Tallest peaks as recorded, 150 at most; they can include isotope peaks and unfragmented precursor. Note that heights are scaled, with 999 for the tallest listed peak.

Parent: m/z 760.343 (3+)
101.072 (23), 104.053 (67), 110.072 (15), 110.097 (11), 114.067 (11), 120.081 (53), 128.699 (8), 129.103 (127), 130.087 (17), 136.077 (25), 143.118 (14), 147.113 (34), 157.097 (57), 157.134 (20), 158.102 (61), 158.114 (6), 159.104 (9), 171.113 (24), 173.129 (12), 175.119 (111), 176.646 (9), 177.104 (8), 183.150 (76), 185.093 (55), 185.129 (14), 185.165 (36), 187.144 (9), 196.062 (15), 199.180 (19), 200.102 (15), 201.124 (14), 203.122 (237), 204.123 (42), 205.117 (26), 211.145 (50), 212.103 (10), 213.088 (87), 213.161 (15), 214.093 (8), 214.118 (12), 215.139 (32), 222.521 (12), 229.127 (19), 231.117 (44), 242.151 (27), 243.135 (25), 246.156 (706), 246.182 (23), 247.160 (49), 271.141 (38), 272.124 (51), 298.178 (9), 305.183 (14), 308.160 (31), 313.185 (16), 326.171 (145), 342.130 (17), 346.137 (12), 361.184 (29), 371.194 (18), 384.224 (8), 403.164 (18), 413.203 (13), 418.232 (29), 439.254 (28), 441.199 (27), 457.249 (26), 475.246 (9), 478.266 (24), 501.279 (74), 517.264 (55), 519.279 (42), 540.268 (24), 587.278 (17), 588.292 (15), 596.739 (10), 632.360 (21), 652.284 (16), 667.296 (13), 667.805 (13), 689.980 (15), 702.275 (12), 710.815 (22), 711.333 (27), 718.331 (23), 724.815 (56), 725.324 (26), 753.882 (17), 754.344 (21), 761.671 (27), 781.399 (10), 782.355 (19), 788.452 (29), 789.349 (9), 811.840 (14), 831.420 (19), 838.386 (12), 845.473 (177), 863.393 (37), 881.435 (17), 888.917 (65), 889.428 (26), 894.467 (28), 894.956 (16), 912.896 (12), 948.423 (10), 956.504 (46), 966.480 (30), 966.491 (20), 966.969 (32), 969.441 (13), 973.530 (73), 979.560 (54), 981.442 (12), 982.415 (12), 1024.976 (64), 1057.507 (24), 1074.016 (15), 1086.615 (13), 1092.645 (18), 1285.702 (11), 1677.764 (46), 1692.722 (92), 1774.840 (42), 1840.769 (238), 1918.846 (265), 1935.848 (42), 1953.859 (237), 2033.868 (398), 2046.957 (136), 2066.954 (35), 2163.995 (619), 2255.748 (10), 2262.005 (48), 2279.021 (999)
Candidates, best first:
#1 DPIIFAMANPNPEIMPEDAR with a calcium ion in place of two protons (+37.947 Da) (unlocalised) (90%)
Source protein: Bifunctional malic/malolactic enzyme (ytsJ, O34962) | Protein's organism: Bacillus subtilis
Labelled peaks: 104.053 is imm. M; 120.081 is imm. F; 175.119 is y1; 183.150 is internal PI-CO; 185.093 is a2; 211.145 is internal PI; 212.103 is internal NP; 213.088 is b2; 214.093 is b2 13C; 229.127 is y2-NH3; 246.156 is y2; 247.160 is y2 13C; 298.178 is a3; 308.160 is b3-H2O; 326.171 is b3; 342.130 is internal PED; 361.184 is y3; 439.254 is b4; 587.278 is y5; 596.739 is y10-NH3²⁺; 754.344 is precursor-H2O³⁺; 811.840 is y14²⁺; 1024.976 is y18-H2O²⁺; 1840.769 is y16; 1918.846 is b17; 1935.848 is y17-H2O; 1953.859 is y17; 2033.868 is b18; 2066.954 is y18; 2163.995 is y19; 2279.021 is precursor

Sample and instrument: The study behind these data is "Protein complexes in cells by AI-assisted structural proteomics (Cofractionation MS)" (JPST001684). The sample under study is from Bacillus subtilis subsp. subtilis str. 168. Sample details: strain: 168. The protease used was trypsin. Spectrometer: Q Exactive.